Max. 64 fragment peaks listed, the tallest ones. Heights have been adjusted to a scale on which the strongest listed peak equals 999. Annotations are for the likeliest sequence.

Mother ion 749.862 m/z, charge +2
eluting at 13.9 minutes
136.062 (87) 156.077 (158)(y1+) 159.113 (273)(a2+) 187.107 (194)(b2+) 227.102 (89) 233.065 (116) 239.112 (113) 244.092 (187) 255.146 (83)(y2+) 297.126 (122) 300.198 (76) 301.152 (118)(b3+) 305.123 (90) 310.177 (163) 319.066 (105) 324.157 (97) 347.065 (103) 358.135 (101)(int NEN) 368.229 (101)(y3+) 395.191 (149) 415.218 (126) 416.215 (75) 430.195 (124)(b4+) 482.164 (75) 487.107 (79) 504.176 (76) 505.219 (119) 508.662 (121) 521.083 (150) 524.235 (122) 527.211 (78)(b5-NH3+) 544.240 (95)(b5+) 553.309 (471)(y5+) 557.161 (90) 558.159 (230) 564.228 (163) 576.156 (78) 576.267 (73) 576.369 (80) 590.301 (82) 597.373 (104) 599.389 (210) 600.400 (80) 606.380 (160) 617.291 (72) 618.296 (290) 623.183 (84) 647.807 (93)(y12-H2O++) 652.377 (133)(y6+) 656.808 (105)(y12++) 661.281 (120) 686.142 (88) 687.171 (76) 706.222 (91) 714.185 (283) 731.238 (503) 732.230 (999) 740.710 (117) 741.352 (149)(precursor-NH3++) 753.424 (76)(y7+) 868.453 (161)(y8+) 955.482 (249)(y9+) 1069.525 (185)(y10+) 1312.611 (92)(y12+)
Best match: SVNENSDTVGQIVH, probability 99%
Formula: C61H99N19O25 | Monoisotopic mass: 1497.7059 Da | From protein: RELT-like protein 1 (RELL1, Q8IUW5) | Organism: Homo sapiens | Precursor neutral mass: 1497.709 Da | Residues whose order the peaks leave open: S1-V2, G10-Q11

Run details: The analysed material came from Homo sapiens. The sample: strain: A375; material: melanoma cells; genotype: wild type; extract: MHC class I immunopeptides (mild acid elution); method: Orbitrap Astral, data dependent acquisition. No protease was used to prepare these peptides. MS2 fragmentation method: HCD.